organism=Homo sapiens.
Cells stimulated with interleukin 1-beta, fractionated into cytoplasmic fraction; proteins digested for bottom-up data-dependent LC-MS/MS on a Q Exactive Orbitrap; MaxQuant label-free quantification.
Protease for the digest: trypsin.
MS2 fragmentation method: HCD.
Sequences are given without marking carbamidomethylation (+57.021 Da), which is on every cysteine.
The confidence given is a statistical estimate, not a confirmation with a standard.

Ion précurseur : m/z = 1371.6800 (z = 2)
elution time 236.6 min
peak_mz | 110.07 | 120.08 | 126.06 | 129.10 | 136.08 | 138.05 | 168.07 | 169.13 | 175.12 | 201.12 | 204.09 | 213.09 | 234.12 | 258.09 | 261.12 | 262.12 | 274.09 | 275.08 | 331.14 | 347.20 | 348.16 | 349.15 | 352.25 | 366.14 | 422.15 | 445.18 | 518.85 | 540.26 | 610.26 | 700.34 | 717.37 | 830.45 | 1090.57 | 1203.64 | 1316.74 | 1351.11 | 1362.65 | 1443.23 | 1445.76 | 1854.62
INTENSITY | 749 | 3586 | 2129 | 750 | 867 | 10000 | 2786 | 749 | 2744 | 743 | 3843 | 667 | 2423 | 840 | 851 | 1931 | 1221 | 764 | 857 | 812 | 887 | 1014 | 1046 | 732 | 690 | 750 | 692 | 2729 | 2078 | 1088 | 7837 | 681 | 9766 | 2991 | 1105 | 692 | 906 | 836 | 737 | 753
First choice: NFSNFCNVDVVEILPYLPCLTAR isolated at M+1 (strong)
Chemical formula: C123H189N31O36S2; Calculated mass: 2740.3353 Da; Protein match: Mitochondrial antiviral-signaling protein (MAVS, Q7Z434)
Annotated peaks:
1090.57,y9
717.37,y6
120.08,immonium F
1203.64,y10
175.12,y1
234.12,a2
610.26,b5
262.12,b2
1316.74,y11
700.34,y6-NH3
349.15,b3
1362.65,p-NH3²⁺
136.08,immonium Y
331.14,b3-H2O
261.12,internal PY
258.09,internal PC
347.20,y3
275.08,internal CN
445.18,b4-H2O
1445.76,y12
422.15,internal NFC
830.45,y7